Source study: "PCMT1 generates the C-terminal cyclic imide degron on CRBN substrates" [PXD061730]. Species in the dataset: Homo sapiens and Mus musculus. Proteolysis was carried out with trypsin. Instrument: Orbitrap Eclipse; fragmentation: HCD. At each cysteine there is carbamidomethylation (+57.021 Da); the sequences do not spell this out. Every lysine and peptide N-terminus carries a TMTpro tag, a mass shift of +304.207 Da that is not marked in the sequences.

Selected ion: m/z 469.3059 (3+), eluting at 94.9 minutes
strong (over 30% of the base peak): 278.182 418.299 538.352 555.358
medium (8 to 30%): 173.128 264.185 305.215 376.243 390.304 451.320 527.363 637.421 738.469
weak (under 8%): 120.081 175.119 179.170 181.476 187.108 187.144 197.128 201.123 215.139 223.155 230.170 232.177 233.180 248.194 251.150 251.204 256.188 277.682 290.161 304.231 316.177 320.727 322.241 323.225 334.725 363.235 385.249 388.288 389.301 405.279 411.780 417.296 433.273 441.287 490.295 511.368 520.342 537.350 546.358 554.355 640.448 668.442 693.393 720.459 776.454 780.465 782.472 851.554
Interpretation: LHITVSK [very strong]
Modifications: only the fixed ones
Elemental formula: C52[13C]14H114N12[15N]4O16
Mass error: +0.6 ppm
Neutral mass: 1404.896 Da
Fragment matches:
| m/z | ion |
|---|---|
| 418.299 | b1 |
| 555.358 | b2 |
| 538.352 | y2 |
| 278.182 | b2^2 |
| 390.304 | a1 |
| 527.363 | a2 |
| 305.215 | whole tag |
| 451.320 | y1 |
| 376.243 | b4-H2O^2 |
| 738.469 | y4 |
| 637.421 | y3 |
| 173.128 | internal-TV-CO |
| 385.249 | b4^2 |
| 251.150 | internal-HI |
| 223.155 | internal-HI-CO |
| 215.139 | internal-IT |
| 334.725 | b3^2 |
| 197.128 | internal-IT-H2O |
| 187.108 | internal-VS |
| 187.144 | internal-IT-CO |
| 537.350 | b2-H2O |
| 668.442 | b3 |
| 201.123 | internal-TV |
| 520.342 | y2-H2O |
| 640.448 | a3 |
| 851.554 | y5 |
| 720.459 | y4-H2O |